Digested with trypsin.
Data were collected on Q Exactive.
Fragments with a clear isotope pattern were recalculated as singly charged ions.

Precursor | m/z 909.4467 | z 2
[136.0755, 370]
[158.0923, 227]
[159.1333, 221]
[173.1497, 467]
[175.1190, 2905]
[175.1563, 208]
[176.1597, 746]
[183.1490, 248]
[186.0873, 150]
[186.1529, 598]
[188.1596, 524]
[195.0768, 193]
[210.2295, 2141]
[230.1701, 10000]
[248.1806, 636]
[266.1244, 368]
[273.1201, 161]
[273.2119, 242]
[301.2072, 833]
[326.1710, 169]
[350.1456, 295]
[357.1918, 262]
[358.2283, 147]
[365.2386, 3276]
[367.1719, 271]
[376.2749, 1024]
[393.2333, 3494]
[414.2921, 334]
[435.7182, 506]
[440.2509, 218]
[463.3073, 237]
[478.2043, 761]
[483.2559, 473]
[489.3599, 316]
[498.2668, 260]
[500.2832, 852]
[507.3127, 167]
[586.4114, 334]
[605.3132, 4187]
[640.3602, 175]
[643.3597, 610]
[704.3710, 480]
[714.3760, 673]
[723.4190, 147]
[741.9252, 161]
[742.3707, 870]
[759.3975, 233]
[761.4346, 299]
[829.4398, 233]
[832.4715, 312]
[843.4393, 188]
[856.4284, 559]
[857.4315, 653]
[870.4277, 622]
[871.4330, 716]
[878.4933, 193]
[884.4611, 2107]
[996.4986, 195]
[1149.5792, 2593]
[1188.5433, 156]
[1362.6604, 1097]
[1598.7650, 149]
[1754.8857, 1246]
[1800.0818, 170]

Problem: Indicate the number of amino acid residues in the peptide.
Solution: 13 amino acid residues.

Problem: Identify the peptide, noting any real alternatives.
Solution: (tmt)-YPDHQPM(ox)GFPLDR
Confidence in the match: firm, 98%

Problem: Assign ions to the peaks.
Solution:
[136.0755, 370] imm. Y
[158.0923, 227] y1-NH3+
[159.1333, 221] n/a
[173.1497, 467] n/a
[175.1190, 2905] y1+
[175.1563, 208] n/a
[176.1597, 746] n/a
[183.1490, 248] n/a
[186.0873, 150] n/a
[186.1529, 598] n/a
[188.1596, 524] n/a
[195.0768, 193] n/a
[210.2295, 2141] n/a
[230.1701, 10000] tag ion
[248.1806, 636] n/a
[266.1244, 368] n/a
[273.1201, 161] y2-NH3+
[273.2119, 242] n/a
[301.2072, 833] n/a
[326.1710, 169] int(PLD)
[350.1456, 295] int(PDH)
[357.1918, 262] n/a
[358.2283, 147] n/a
[365.2386, 3276] a1+
[367.1719, 271] n/a
[376.2749, 1024] n/a
[393.2333, 3494] b1+
[414.2921, 334] n/a
[435.7182, 506] n/a
[440.2509, 218] n/a
[463.3073, 237] n/a
[478.2043, 761] int(PDHQ)
[483.2559, 473] y4-NH3+
[489.3599, 316] n/a
[498.2668, 260] n/a
[500.2832, 852] y4+
[507.3127, 167] n/a
[586.4114, 334] n/a
[605.3132, 4187] b3+
[640.3602, 175] n/a
[643.3597, 610] n/a
[704.3710, 480] y6+
[714.3760, 673] a4+
[723.4190, 147] n/a
[741.9252, 161] n/a
[742.3707, 870] b4+
[759.3975, 233] n/a
[761.4346, 299] n/a
[829.4398, 233] n/a
[832.4715, 312] n/a
[843.4393, 188] n/a
[856.4284, 559] n/a
[857.4315, 653] n/a
[870.4277, 622] b5+
[871.4330, 716] n/a
[878.4933, 193] n/a
[884.4611, 2107] y8-CH4SO+
[996.4986, 195] n/a
[1149.5792, 2593] y10-CH4SO+
[1188.5433, 156] n/a
[1362.6604, 1097] n/a
[1598.7650, 149] n/a
[1754.8857, 1246] n/a
[1800.0818, 170] n/a

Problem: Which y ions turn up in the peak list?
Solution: y1, y4 and y6.

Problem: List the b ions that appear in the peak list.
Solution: b1, b3, b4 and b5.

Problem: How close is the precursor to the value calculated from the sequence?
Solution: The m/z should be 909.4457 in theory, so the error is +1.0 ppm.